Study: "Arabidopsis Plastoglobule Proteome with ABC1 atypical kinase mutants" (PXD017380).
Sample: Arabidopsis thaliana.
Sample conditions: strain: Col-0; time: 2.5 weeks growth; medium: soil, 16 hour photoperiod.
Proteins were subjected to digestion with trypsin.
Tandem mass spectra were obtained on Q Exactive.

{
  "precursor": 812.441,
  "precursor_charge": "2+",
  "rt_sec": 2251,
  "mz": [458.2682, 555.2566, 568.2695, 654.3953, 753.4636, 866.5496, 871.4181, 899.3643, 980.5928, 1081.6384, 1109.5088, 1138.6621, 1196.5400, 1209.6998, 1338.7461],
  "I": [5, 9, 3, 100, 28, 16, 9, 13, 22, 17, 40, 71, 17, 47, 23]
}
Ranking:
1) DGIEAGTNLVPVSVPR: 99%
Calculated monoisotopic mass: 1622.8628 Da
Share of listed intensity explained: 79%
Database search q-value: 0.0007
Order not shown by the fragments: D1-I3, P11-R16
Explained peaks: 654.3953 y(6), 753.4636 y(7), 866.5496 y(8), 871.4181 b(9), 980.5928 y(9), 1081.6384 y(10), 1138.6621 y(11), 1209.6998 y(12), 1338.7461 y(13)